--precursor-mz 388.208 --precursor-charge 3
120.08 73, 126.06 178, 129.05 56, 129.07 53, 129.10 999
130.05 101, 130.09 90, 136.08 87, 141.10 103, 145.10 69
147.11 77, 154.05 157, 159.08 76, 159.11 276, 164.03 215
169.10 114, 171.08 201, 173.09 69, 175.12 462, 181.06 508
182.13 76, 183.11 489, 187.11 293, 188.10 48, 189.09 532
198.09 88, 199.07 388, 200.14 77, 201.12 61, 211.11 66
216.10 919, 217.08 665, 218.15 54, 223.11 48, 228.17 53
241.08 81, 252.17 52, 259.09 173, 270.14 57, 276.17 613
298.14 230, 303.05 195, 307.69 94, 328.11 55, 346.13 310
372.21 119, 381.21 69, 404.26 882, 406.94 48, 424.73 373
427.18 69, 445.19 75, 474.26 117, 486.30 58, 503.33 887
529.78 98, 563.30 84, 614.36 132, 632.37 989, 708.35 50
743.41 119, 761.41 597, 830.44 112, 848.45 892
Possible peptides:
1) SQVSEEVKTR	0.99
Mods: none | Calculated monoisotopic mass: 1161.5990 Da | Bonds covered: 8 of 9 | Protein match: Secretogranin-1 (CHGB, P05060) | Observed mass: 1161.602 Da
Ions assigned:
* 175.12 = y1+ +R
* 276.17 = y2+ +T
* 404.26 = y3+ +K
* 503.33 = y4+ +V
* 252.17 = y4++
* 632.37 = y5+ +E
* 761.41 = y6+ +E
* 381.21 = y6++
* 848.45 = y7+ +S
* 424.73 = y7++
* 474.26 = y8++ +V
* 216.10 = b2+ +SQ
* 486.30 = y4-NH3+
* 614.36 = y5-H2O+
* 307.69 = y5-H2O++
* 743.41 = y6-H2O+
* 372.21 = y6-H2O++
* 830.44 = y7-H2O+
* 529.78 = y9-NH3++
* 198.09 = b2-H2O+
* 199.07 = b2-NH3+
* 298.14 = b3-NH3+
* 188.10 = a2+
* 159.11 = int VS-CO
* 169.10 = int VS-H2O
* 187.11 = int VS
* 189.09 = int SE-CO
* 217.08 = int SE
* 228.17 = int VK
* 241.08 = int EE-H2O
* 259.09 = int EE
* 328.11 = int SEE-H2O
* 346.13 = int SEE
* 445.19 = int VSEE

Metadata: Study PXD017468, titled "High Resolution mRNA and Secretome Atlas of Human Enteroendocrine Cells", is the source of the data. The specimen is from Homo sapiens. Sample conditions: material: organoid conditioned medium; treatment: forskolin; dose: 10 µM; time: 24 h secretion after 5 days differentiation; extract: 10 kDa filtrate, endogenous peptides. Proteins were cut into peptides with trypsin. Recorded with HCD fragmentation (instrument: Q Exactive HF).